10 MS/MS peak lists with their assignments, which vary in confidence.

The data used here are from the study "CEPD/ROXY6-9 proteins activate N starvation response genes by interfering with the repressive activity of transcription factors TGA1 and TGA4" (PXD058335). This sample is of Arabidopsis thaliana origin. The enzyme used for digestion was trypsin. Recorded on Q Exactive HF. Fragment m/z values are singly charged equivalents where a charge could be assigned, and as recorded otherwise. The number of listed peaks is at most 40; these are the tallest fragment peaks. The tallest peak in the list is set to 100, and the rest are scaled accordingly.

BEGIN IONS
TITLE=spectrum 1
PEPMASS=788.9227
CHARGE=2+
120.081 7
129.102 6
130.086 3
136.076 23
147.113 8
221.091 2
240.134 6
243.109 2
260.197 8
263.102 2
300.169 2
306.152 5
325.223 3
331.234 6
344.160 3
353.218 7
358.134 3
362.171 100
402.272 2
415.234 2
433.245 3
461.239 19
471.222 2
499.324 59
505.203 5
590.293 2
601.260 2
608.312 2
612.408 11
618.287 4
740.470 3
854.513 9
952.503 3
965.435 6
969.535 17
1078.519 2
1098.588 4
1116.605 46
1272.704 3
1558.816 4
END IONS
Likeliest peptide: (+27.99)-IYGVFDNQLPAALK - 90%
Bonds covered: 12 of 13
Fragment matches:
F immonium	120.081
y1-H2O	129.102
y1-NH3	130.086
Y immonium	136.076
y1	147.113
int YG	221.091
int PAA	240.134
int NQ	243.109
y2	260.197
int FD	263.102
y3	331.234
b3-H2O	344.160
int LPAA	353.218
int DNQ	358.134
b3	362.171
y4	402.272
a4	433.245
b4	461.239
int DNQL	471.222
y5	499.324
int FDNQ	505.203
b5-H2O	590.293
b5	608.312
y6	612.408
y7	740.470
y8	854.513
y9-NH3	952.503
b8	965.435
y9	969.535
b9	1078.519
y10-H2O	1098.588
y10	1116.605
y12	1272.704

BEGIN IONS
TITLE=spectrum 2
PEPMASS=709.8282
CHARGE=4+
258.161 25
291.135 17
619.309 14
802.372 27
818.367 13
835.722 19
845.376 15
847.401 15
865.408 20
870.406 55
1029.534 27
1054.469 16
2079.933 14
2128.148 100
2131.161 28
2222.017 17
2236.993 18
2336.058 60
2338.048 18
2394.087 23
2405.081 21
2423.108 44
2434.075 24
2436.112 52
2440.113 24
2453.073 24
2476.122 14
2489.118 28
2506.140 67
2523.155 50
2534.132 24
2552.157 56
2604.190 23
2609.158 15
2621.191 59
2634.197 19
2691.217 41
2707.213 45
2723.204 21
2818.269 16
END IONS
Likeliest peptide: no confident match

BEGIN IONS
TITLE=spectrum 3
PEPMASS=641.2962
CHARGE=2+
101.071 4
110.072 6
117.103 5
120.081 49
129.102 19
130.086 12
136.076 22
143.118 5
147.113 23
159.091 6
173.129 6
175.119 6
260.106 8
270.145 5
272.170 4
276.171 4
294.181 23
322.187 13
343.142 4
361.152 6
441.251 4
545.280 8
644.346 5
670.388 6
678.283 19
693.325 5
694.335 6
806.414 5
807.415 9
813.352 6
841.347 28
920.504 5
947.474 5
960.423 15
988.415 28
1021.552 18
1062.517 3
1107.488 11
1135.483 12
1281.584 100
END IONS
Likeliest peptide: S(+27.99)RYENYFFK - 50%; (+27.99)-SRYENYFFK - 30%
The site of the modification is ambiguous.
Fragment matches under the best match:
F immonium	120.081
y1-H2O	129.102
y1-NH3	130.086
Y immonium	136.076
y1	147.113
y2-H2O	276.171
y2	294.181
y3	441.251
b5	678.283
a6	813.352
b6	841.347
a7	960.423
b7	988.415
a8	1107.488
b8	1135.483
precursor	1281.584

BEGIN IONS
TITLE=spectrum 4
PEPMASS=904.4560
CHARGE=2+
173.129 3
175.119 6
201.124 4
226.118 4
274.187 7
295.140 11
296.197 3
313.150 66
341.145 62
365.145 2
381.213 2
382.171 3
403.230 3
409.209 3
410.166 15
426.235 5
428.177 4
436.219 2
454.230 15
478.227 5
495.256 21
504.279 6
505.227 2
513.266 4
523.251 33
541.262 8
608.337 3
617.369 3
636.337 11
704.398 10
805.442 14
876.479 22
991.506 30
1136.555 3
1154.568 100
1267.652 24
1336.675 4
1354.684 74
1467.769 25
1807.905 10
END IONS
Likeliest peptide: SD(-18.01)GVISIYDATSLTEVR - 85%; S(-18.01)DGVISIYDATSLTEVR - 5%
The site of the modification is ambiguous.
Bonds covered: 12 of 16
Fragment matches under the best match:
int IS-CO	173.129
y1	175.119
int IS	201.124
y2	274.187
a4	313.150
b4	341.145
y3	403.230
a5	426.235
b5-H2O	436.219
b5	454.230
y4	504.279
a6	513.266
b6-H2O	523.251
b6	541.262
b7-H2O	636.337
y6	704.398
y7	805.442
y8	876.479
y9	991.506
y10-H2O	1136.555
y10	1154.568
y11	1267.652
y12-H2O	1336.675
y12	1354.684
y13	1467.769
precursor	1807.905

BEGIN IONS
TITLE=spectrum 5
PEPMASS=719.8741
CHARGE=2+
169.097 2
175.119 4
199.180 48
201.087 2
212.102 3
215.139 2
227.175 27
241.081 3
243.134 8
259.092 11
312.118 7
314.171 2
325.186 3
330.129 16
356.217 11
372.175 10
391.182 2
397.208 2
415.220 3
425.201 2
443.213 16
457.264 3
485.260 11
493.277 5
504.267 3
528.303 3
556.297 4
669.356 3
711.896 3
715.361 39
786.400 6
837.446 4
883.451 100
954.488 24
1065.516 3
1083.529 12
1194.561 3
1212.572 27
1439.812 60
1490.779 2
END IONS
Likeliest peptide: IIEEAPAPNIS(+27.99)EK - 90%
Bonds covered: 8 of 12
Fragment matches:
int AP	169.097
a2	199.180
int EA	201.087
int PN	212.102
int IE-CO	215.139
b2	227.175
int EE-H2O	241.081
int IE	243.134
int EE	259.092
int EEA-H2O	312.118
int PNI	325.186
int EEA	330.129
b3	356.217
int IEE	372.175
y3	391.182
int IEEA	443.213
a4	457.264
b4	485.260
int PAPNI	493.277
y4	504.267
a5	528.303
b5	556.297
y6	715.361
y7	786.400
y8	883.451
y9	954.488
y10-H2O	1065.516
y10	1083.529
y11-H2O	1194.561
y11	1212.572

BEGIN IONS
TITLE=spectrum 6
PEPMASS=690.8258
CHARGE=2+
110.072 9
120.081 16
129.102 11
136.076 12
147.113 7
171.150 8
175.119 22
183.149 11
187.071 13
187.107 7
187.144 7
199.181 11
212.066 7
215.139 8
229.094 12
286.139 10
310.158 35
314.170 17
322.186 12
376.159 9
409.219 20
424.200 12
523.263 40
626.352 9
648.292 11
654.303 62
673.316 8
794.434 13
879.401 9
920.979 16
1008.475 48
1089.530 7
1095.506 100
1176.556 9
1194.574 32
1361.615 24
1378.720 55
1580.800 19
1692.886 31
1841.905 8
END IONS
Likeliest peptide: ADVSK(+226.08)MNSFR - 90%
Bonds covered: 8 of 9
Fragment matches:
F immonium	120.081
y1	175.119
b2	187.071
int VS	187.107
b3	286.139
y2	322.186
y3	409.219
y4	523.263
y5	654.303
y6	1008.475
y7	1095.506
y8-H2O	1176.556
y8	1194.574

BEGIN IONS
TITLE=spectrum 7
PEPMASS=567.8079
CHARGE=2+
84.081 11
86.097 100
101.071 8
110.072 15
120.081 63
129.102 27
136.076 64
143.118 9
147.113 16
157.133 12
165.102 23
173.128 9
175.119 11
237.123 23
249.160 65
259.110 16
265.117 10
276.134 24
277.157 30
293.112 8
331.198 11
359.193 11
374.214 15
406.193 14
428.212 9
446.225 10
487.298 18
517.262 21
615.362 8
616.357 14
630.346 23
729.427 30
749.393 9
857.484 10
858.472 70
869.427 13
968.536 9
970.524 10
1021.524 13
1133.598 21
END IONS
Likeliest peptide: LYEVLASPS(+27.99)K - 45%; LYEVLAS(+27.99)PSK - 45%
The site of the modification is ambiguous.
Fragment matches under the best match:
K-NH3 immonium	84.081
L/I immonium	86.097
y1-H2O	129.102
Y immonium	136.076
y1	147.113
a2	249.160
int YE-CO	265.117
b2	277.157
int YE	293.112
y3	359.193
b3	406.193
y4-H2O	428.212
y4	446.225
y5	517.262
y6	630.346
y9	1021.524

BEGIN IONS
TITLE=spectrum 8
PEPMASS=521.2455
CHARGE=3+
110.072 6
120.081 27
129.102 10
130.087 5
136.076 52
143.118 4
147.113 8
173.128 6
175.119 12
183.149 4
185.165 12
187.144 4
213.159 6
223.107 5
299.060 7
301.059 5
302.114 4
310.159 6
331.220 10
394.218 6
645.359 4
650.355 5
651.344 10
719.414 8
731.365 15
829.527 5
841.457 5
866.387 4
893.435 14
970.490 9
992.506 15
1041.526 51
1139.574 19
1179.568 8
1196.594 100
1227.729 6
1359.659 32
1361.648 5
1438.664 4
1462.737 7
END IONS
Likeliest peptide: (+27.99)-SSYGFVHYFDRR - 45%; S(+27.99)SYGFVHYFDRR - 20%; SS(+27.99)YGFVHYFDRR - 20%
The site of the modification is ambiguous.
Fragment matches under the best match:
H immonium	110.072
F immonium	120.081
Y immonium	136.076
y1	175.119
y2	331.220
y6	893.435
y7	992.506
y8	1139.574
y9-NH3	1179.568
y9	1196.594
y10	1359.659

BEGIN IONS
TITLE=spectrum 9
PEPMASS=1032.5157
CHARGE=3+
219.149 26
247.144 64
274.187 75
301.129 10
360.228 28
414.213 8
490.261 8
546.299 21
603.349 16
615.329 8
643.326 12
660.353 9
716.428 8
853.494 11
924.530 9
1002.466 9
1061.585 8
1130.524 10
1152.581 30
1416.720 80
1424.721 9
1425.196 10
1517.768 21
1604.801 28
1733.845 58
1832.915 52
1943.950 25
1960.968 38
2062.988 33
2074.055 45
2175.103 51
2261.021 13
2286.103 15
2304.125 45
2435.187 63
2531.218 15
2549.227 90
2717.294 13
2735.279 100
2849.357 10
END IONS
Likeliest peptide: VFIWNMETLQVESTPEEHAHIITDVR selected as M+1 - 99%
Bonds covered: 20 of 25
Fragment matches:
a2	219.149
b2	247.144
y2	274.187
int WN	301.129
b3	360.228
int IWN	414.213
y4	490.261
y5	603.349
b5-NH3	643.326
b5	660.353
y6	716.428
y7	853.494
y8	924.530
y9	1061.585
y20++	1152.581
y12	1416.720
y13	1517.768
y14	1604.801
y15	1733.845
y16	1832.915
y17-NH3	1943.950
y17	1960.968
y18	2074.055
y19	2175.103
y20	2304.125
y21	2435.187
y22-H2O	2531.218
y22	2549.227
y23-H2O	2717.294

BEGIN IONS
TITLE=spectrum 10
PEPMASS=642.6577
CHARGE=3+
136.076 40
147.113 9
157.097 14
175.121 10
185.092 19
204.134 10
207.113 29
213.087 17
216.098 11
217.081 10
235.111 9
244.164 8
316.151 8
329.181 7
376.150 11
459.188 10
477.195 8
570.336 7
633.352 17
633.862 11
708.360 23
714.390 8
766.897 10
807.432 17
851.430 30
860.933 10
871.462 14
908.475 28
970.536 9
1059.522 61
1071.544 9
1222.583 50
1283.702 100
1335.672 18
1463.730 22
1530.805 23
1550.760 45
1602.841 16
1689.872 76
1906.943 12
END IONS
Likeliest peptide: none found